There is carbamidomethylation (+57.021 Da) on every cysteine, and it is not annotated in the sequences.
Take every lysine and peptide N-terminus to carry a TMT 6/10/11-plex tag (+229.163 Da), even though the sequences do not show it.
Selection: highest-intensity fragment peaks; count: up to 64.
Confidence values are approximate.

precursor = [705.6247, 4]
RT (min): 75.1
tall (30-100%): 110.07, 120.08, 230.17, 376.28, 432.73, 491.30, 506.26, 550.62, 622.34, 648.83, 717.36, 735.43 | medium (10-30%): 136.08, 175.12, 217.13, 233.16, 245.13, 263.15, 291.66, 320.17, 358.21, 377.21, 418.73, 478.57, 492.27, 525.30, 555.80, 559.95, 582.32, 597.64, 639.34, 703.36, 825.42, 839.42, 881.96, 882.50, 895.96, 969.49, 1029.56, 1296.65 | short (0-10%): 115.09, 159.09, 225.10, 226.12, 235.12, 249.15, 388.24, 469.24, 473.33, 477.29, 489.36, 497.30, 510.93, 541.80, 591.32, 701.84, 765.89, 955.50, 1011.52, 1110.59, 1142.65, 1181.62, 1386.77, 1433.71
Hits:
* TGHGGPQFVADHPFLFFIMDK 99%
PTMs: only the fixed ones; Molecular formula: C128[13C]8H197N29[15N]2O32S; Mass error: +0.9 ppm; Matched intensity: 83%; Bond coverage: 18 of 20; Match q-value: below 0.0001; Source protein: Plasminogen activator inhibitor 2, macrophage (Serpinb2, P12388); Protein positions: 381-401; Protein's organism: Mus musculus; Neutral mass: 2818.470 Da
Ion assignments:
376.28 → y1
491.30 → y2
622.34 → y3
735.43 → y4
882.50 → y5
1029.56 → y6
1142.65 → y7
1386.77 → y9
388.24 → b2
525.30 → b3
263.15 → b3²⁺
582.32 → b4
291.66 → b4²⁺
639.34 → b5
320.17 → b5²⁺
432.73 → b7²⁺
1011.52 → b8
506.26 → b8²⁺
1110.59 → b9
555.80 → b9²⁺
1181.62 → b10
591.32 → b10²⁺
1296.65 → b11
648.83 → b11²⁺
1433.71 → b12
717.36 → b12²⁺
478.57 → b12³⁺
765.89 → b13²⁺
510.93 → b13³⁺
839.42 → b14²⁺
559.95 → b14³⁺
895.96 → b15²⁺
597.64 → b15³⁺
969.49 → b16²⁺
497.30 → a3
217.13 → internal PF-CO
226.12 → internal PQ
235.12 → internal HP
245.13 → internal PF
358.21 → internal PFL
110.07 → immonium H
120.08 → immonium F
230.17 → tag ion

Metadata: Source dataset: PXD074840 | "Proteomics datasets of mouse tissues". Sampled organism(s): Mus musculus. The proteins were cleaved with trypsin. Instrument = Orbitrap Exploris 240; fragmentation = HCD.